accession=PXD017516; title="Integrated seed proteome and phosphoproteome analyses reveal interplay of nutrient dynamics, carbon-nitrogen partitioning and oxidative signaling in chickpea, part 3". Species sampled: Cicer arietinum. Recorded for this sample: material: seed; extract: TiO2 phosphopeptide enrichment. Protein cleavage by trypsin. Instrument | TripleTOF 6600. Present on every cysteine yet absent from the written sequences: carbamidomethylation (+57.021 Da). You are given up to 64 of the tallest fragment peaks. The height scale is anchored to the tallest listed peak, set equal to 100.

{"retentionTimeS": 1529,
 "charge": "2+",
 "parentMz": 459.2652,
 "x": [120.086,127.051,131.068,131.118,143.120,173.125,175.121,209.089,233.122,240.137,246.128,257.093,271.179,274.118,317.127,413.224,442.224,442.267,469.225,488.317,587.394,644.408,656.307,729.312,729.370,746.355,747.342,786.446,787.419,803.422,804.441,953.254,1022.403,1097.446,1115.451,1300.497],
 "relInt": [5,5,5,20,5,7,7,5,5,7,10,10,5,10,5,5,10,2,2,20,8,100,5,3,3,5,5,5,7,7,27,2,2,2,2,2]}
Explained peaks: 175.121 (y1 +R), 488.317 (y4 +SII), 587.394 (y5 +V), 644.408 (y6 +G), 804.441 (y7 +C), 274.118 (b2 +LC), 271.179 (y2-NH3), 787.419 (y7-NH3), 246.128 (a2), 317.127 (int CGV)
Rank 1: LCGVSIIR
Match probability: 0.99
Other contenders: nothing close
Modifications: only the fixed ones
Chemical formula: C39H72N12O11S
Theoretical neutral mass: 916.5164 Da
Mass error: -0.6 ppm
Intensity explained: 59%
Neutral mass: 916.516 Da
Order not shown by the fragments: S5-I7